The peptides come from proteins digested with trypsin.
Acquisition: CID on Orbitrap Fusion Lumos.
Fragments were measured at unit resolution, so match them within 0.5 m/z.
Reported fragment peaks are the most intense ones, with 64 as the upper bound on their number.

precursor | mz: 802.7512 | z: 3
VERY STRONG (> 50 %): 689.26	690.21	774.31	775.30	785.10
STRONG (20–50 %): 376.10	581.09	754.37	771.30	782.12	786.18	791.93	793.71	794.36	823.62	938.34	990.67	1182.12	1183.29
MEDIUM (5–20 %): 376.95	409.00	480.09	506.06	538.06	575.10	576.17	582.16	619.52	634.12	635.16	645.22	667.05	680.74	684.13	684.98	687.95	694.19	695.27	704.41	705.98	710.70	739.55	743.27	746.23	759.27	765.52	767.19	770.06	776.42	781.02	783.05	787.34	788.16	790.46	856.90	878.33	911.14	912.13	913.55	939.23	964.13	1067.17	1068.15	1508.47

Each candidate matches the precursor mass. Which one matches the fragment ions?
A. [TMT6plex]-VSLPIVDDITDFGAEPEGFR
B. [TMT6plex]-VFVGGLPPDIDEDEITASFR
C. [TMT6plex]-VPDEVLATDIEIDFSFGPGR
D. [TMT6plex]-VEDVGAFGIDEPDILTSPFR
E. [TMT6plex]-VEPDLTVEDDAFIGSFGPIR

Answer: B
Matched b and y fragment ions: 5 for A, 12 for B, 3 for C, 2 for D and 1 for E.

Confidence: very high
Marked peaks: 409.00 = y3+, 480.09 = y4+, 575.10 = b3+, 581.09 = y5+, 582.16 = y5+ M+1, 689.26 = b5+, 694.19 = y6+, 705.98 = y12++, 754.37 = y13++, 774.31 = a6+, 823.62 = y7+, 856.90 = b14++, 913.55 = b15++, 938.34 = y8+, 964.13 = b16++, 990.67 = b17-H2O++, 1067.17 = y9+